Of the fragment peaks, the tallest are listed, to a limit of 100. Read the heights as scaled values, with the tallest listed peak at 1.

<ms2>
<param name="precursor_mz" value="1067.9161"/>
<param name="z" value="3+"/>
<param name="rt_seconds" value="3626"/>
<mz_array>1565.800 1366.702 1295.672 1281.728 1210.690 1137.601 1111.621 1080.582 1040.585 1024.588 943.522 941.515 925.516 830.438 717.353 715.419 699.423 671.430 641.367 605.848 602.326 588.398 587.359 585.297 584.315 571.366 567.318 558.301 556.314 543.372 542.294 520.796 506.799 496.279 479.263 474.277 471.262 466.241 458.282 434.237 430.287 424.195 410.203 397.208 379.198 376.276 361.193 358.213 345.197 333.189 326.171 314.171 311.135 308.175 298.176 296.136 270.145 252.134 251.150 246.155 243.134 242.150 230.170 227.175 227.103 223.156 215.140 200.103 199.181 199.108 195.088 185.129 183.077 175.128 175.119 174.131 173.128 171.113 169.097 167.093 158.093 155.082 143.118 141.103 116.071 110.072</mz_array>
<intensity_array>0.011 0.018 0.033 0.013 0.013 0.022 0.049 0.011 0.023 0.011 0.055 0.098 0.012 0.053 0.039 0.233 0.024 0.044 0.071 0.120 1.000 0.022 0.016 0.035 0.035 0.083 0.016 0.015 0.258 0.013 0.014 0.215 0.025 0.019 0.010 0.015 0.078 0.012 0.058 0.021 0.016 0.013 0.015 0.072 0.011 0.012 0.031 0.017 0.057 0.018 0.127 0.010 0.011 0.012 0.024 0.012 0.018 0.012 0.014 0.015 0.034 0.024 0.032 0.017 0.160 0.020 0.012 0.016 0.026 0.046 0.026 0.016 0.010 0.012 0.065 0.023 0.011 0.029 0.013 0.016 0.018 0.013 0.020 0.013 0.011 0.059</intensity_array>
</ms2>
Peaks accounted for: imm(H) 110.07, int. PA-CO 141.10, int. VA-CO 143.12, y1-NH3 158.09, int. GH-CO 167.09, int. PA 169.10, int. VA 171.11, y1 175.12, int. AL 185.13, int. GH 195.09, int. LL-CO 199.18, int. AQ 200.10, int. LE-CO 215.14, int. HI-CO 223.16, int. LL 227.18, intact tag 230.17, int. LQ 242.15, int. LE 243.13, y2 246.16, int. HI 251.15, int. PAT-H2O 252.13, int. PAT 270.15, int. TGH 296.14, int. GHI 308.18, int. LEA 314.17, int. IDP 326.17, y3 333.19, b1 345.20, int. IDPA 397.21, a2 430.29, y4 434.24, b2 458.28, int. HIID 479.26, a3 543.37, b3 571.37, y6-H2O 584.32, y6-NH3 585.30, y6 602.33, a4 671.43, b4 699.42, y7 717.35, y8 830.44, y9-H2O 925.52, b6 941.52, y9 943.52, b7 1040.59, y10 1080.58, b8 1111.62, y11 1137.60, b9 1210.69, b10 1281.73, y13 1295.67, y14 1366.70, y16 1565.80
Candidate sequences:
* [TMT6plex]-DLLQP[Oxidation]EVAVALLEAQAGTGHIIDPATSAR: 0.45
Observed mass: 3200.726 Da

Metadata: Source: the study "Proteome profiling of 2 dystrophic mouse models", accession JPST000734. Species: Mus musculus. Experimental condition: strain: C57BL/6 background; material: tibialis anterior muscle; health: mixed: healthy and Duchenne muscular dystrophy models; time: 16 weeks of age; multiplexed genotypes: wild type, mdx, mdx52 (3 mice each); fraction: IEF fraction 30. Digestion of the proteins employed trypsin. Instrument: Q Exactive (fragmentation by HCD).